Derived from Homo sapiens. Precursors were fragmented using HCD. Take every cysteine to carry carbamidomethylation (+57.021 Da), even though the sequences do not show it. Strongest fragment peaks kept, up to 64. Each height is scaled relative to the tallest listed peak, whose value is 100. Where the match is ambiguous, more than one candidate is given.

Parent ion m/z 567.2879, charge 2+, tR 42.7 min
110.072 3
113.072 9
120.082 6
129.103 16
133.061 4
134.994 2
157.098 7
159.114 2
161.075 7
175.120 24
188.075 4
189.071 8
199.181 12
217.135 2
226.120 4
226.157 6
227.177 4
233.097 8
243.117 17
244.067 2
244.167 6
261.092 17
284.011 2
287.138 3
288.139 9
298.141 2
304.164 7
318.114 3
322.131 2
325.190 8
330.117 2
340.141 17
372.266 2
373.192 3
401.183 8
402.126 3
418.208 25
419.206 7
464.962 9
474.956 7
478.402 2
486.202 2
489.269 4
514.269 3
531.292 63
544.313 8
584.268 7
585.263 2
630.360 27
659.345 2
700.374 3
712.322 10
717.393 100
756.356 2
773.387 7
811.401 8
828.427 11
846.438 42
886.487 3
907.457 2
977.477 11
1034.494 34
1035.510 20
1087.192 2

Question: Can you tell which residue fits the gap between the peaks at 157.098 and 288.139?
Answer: The two peaks differ by 131.041; this matches methionine (M), residue mass 131.040.

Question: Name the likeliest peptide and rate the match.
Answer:
1) VGMESVLNER: 99%

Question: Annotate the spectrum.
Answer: a2 (129.10); b2 (157.10); internal GM-CO (161.08); y1 (175.12); internal GM (189.07); internal ME-CO (233.10); internal ME (261.09); y2-NH3 (287.14); b3 (288.14); y2 (304.16); internal GME (318.11); y3-NH3 (401.18); y3 (418.21); b5-H2O (486.20); y4-NH3 (514.27); y4 (531.29); y5 (630.36); y6-NH3 (700.37); y6 (717.39); y7-H2O (828.43); y7 (846.44); y8 (977.48); y9 (1034.49)

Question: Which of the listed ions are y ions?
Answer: y1, y2, y3, y4, y5, y6, y7, y8 and y9.